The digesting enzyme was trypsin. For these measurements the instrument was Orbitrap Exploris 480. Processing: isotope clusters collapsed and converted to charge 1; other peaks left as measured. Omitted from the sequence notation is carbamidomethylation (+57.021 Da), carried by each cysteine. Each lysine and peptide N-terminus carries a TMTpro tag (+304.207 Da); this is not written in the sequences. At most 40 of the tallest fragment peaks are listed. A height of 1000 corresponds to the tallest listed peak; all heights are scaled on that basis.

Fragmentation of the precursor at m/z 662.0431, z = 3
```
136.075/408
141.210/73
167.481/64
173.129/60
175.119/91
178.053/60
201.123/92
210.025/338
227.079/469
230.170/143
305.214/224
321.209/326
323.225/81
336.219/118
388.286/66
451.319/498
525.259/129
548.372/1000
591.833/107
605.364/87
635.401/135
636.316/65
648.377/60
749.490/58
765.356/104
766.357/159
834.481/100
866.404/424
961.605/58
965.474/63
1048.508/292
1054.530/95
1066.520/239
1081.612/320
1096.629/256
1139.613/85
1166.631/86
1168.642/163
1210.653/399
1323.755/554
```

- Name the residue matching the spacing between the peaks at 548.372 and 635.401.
  The gap amounts to 87.029; the matching residue is serine (S) at residue mass 87.032.

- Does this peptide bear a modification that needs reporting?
  No, none to report.

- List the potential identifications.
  {"ESDETVTVALSPK": "very high, 99%"}

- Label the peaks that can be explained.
  cleaved tag (305.214), y1 (451.319), y2 (548.372), y3 (635.401), b3 (636.316), b4 (765.356), b5 (866.404), b6 (965.474), b7-H2O (1048.508), b7 (1066.520)

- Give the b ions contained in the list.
  b3, b4, b5, b6 and b7.

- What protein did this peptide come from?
  Protein SON (Son, F1MAQ7), residues 1708 to 1720.